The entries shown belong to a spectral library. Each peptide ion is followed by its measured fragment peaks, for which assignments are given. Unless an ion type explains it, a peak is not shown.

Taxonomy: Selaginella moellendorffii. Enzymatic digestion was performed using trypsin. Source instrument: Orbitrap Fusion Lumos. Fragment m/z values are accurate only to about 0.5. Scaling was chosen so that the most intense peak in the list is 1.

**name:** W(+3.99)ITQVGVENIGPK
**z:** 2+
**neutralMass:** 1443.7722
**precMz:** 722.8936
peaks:
276.29: I = 0.08 <a2>
604.63: I = 0.07 <a5>
615.43: I = 0.19 <b5-NH3>
632.48: I = 0.53 <b5>
633.43: I = 0.12 <b5 13C>
657.52: I = 0.31 <y6>
658.52: I = 0.10 <y6 13C>
661.66: I = 0.07 <a6>
714.17: I = 0.45 <parent-H2O++>
756.52: I = 0.08 <y7>
788.56: I = 0.10 <b7>
813.60: I = 1.00 <y8>
814.61: I = 0.27 <y8 13C>
912.75: I = 0.32 <y9>
913.74: I = 0.11 <y9 13C>
917.71: I = 0.07 <b8>
1040.89: I = 0.19 <y10>
1127.83: I = 0.09 <b10-NH3>
1141.86: I = 0.66 <y11>
1142.89: I = 0.28 <y11 13C>
1144.85: I = 0.12 <b10>
Assignment confidence: 85%